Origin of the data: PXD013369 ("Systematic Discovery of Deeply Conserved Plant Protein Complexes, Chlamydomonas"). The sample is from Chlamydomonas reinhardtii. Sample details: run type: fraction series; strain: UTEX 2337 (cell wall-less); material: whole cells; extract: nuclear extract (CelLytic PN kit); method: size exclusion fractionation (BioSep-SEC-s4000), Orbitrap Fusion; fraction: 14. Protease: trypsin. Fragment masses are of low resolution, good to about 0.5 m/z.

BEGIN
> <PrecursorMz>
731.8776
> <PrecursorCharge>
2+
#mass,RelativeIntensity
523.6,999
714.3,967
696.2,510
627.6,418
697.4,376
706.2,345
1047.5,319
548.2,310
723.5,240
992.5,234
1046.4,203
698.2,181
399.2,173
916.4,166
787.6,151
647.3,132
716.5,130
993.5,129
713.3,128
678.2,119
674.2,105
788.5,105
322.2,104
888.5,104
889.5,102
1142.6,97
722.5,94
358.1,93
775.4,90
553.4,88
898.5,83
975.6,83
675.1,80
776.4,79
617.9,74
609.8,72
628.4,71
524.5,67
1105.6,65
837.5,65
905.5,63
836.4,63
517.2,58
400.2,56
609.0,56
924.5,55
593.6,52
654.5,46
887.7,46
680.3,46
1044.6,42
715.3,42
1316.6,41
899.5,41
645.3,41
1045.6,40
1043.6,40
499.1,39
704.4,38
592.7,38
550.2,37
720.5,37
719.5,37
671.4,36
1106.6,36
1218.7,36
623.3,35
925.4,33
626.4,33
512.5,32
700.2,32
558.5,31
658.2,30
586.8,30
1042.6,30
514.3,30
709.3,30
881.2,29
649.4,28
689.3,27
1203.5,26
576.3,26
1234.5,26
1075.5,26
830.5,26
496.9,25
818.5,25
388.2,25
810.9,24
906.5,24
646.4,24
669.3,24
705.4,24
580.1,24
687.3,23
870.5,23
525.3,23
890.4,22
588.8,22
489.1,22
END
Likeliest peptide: DLEISEMKEQIK (firm, 99%)
Modifications: none | Elemental formula: C62H107N15O23S | Mass error: +1.5 ppm | Intensity explained: 13% | Cleavages seen: 10 of 11 | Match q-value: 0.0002 | Source protein: Uncharacterized protein (CHLRE_04g217914v5, A0A2K3DTF4) | Position in protein: 959-970 | Neutral mass: 1461.741 Da | Residues the ladder does not order: L2-E3
Peak identities: y3 at 388.2; y4 at 517.2; y5 at 645.3; y7 at 905.5; y8 at 992.5; y9 at 1105.6; y9++ at 553.4; y11++ at 674.2; b3 at 358.1; b6 at 687.3; b7 at 818.5; b9 at 1075.5; b10 at 1203.5; b11 at 1316.6; y7-NH3 at 888.5; y8-NH3 at 975.6; b6-H2O at 669.3; y7 iso1 at 906.5; y8 iso1 at 993.5; y9 iso1 at 1106.6